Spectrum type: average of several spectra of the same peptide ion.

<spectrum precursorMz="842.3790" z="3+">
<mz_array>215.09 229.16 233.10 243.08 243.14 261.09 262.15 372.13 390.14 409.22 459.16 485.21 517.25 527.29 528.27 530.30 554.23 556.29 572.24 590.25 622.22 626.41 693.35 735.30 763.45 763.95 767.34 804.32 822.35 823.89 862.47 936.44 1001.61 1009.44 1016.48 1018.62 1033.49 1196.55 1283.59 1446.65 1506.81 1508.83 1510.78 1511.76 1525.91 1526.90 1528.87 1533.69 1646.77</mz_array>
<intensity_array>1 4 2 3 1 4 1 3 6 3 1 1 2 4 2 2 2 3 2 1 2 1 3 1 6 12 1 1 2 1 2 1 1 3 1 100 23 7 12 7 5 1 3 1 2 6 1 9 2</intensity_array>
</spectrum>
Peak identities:
m/z 262.15: y2
m/z 409.22: y3
m/z 556.29: y4
m/z 693.35: y5
m/z 936.44: y7
m/z 1033.49: y8
m/z 517.25: y8^2
m/z 1196.55: y9
m/z 1283.59: y10
m/z 1446.65: y11
m/z 1533.69: y12
m/z 767.34: y12^2
m/z 1646.77: y13
m/z 823.89: y13^2
m/z 1016.48: y8-NH3
Leading candidate: KC[Carbamidomethyl]GKEM[Oxidation]ELSYSYPNEHFFSR
Assignment confidence: very high
Monoisotopic mass: 2524.1151 Da

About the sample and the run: The sample comes from Escherichia coli. Fragmented using HCD.